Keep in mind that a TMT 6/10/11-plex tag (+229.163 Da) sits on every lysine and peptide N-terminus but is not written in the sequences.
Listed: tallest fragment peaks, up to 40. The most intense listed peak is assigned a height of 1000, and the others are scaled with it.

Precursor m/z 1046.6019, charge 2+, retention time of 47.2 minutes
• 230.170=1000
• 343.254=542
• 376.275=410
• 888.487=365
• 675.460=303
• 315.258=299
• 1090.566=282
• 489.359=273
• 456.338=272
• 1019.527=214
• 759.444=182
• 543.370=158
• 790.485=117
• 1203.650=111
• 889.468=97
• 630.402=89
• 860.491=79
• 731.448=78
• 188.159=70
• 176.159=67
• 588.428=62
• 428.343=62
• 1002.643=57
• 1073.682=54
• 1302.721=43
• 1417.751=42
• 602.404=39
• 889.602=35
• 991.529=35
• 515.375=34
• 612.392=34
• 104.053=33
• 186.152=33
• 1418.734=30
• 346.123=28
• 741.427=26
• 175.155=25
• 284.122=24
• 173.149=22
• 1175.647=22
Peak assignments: 376.275 is y1 +K; 489.359 is y2 +L; 588.428 is y3 +V; 675.460 is y4 +S; 790.485 is y5 +D; 1002.643 is y7 +LV; 1073.682 is y8 +A; 343.254 is b1 +L; 456.338 is b2 +L; 543.370 is b3 +S; 630.402 is b4 +S; 759.444 is b5 +E; 888.487 is b6 +E; 1019.527 is b7 +M; 1090.566 is b8 +A; 1203.650 is b9 +L; 1302.721 is b10 +V; 1417.751 is b11 +D; 612.392 is b4-18; 741.427 is b5-18; 315.258 is a1; 428.343 is a2; 515.375 is a3; 602.404 is a4; 731.448 is a5; 860.491 is a6; 991.529 is a7; 1175.647 is a9; 346.123 is internal-SEE; 104.053 is imm. M; 230.170 is tag ion
Best match: LLSSEEMALVDSVLK
Confidence in the match: 0.90
Modified residues: only the fixed ones | Theoretical neutral mass: 2091.1903 Da | Intensity explained: 93% | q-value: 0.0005 | Order not shown by the fragments: none

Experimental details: Enzymatic digestion was performed using trypsin. Fragmented using HCD.